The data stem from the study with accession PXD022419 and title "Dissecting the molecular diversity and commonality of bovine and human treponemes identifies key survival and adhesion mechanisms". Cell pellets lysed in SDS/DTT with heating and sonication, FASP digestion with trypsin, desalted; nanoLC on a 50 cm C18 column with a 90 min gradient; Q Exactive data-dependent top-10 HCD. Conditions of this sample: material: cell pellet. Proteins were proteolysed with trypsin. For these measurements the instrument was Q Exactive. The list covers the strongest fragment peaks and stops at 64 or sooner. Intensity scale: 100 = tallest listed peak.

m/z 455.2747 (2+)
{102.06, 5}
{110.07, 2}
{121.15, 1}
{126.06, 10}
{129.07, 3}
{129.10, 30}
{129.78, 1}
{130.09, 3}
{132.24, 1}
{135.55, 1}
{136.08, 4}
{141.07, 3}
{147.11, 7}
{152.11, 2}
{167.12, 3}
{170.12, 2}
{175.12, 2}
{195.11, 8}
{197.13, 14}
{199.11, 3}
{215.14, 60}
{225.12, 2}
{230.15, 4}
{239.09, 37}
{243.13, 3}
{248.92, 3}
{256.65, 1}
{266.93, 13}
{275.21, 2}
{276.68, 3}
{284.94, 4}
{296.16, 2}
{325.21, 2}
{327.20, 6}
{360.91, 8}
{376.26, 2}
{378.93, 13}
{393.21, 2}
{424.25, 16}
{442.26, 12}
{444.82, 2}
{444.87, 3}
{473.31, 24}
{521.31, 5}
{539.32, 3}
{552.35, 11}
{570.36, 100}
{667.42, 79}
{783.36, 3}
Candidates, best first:
1) ELPPPTKK: secure, 99%
PTMs: none | Precursor error: +1.9 ppm | Intensity explained: 72% | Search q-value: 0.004
Peak identities: 147.11: y1, 275.21: y2, 376.26: y3, 473.31: y4, 570.36: y5, 667.42: y6, 243.13: b2, 129.10: y1-H2O, 130.09: y1-NH3, 552.35: y5-H2O, 276.68: y5-H2O^2, 325.21: y6-H2O^2, 225.12: b2-H2O, 102.06: a1, 215.14: a2, 167.12: int PP-CO, 195.11: int PP, 199.11: int PT, 230.15: int TK, 296.16: int PPT, 327.20: int PTK, 393.21: int PPPT, 424.25: int PPTK, 521.31: int PPPTK